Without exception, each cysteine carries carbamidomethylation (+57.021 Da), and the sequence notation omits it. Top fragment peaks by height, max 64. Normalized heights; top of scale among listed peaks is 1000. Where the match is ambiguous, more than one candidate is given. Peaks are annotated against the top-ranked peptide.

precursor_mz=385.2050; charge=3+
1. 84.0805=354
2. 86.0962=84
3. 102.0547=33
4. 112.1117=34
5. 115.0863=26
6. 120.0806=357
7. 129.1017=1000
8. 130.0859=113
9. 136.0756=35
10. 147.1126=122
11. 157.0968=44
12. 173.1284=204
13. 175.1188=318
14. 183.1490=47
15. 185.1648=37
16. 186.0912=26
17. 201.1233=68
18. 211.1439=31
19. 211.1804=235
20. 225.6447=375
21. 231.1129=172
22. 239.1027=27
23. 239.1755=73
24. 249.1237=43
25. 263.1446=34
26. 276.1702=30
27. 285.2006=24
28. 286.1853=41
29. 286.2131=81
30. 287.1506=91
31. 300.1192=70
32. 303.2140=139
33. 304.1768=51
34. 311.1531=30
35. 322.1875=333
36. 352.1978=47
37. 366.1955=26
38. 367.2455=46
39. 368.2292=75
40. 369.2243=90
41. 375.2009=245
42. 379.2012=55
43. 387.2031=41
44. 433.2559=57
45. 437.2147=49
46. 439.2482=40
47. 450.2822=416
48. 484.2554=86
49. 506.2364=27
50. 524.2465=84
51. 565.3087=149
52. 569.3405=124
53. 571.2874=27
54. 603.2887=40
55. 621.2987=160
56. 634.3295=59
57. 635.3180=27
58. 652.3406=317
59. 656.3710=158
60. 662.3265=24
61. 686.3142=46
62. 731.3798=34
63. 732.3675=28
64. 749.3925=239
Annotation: {"y1 +K": 147.1126, "y2 +R": 303.2140, "y3 +F": 450.2822, "y3^2": 225.6447, "y4 +D": 565.3087, "y5 +S": 652.3406, "y6 +P": 749.3925, "y6^2": 375.2009, "y7^2 +K": 439.2482, "y1-H2O": 129.1017, "y1-NH3": 130.0859, "y2-H2O": 285.2006, "y2-NH3": 286.1853, "y3-NH3": 433.2559, "y5-H2O": 634.3295, "y5-NH3": 635.3180, "y6-H2O": 731.3798, "y6-NH3": 732.3675, "y6-H2O^2": 366.1955, "b3-H2O": 387.2031, "b4-H2O": 484.2554, "b5-H2O": 571.2874, "b6-H2O": 686.3142, "a1": 102.0547, "a2": 249.1237, "parent-H2O^3": 379.2012, "internal-FK": 276.1702, "internal-PSD": 300.1192, "internal-FR": 304.1768, "internal-SDFR": 506.2364, "internal-PSDFR": 603.2887, "imm. K-NH3": 84.0805, "imm. F": 120.0806}
Peptide: EFKPSDFRK (very high, 99%)
Elemental formula: C53H80N14O15 | Theoretical neutral mass: 1152.5928 Da | Matched intensity: 62% | Cleavages seen: 7 of 8 | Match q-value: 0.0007 | Protein match: Large ribosomal subunit protein uL29c (KIW84_071468, A0A9D4ZW27) | Location: 94-102

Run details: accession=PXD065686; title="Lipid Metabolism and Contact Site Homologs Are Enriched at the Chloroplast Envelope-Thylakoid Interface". The biological source of the sample is Lathyrus oleraceus. Sample details: material: chloroplast membrane fraction; extract: sucrose gradient membrane fraction, in-gel tryptic digest. Proteins were subjected to digestion with trypsin. Mass spectrometer used: Orbitrap Eclipse.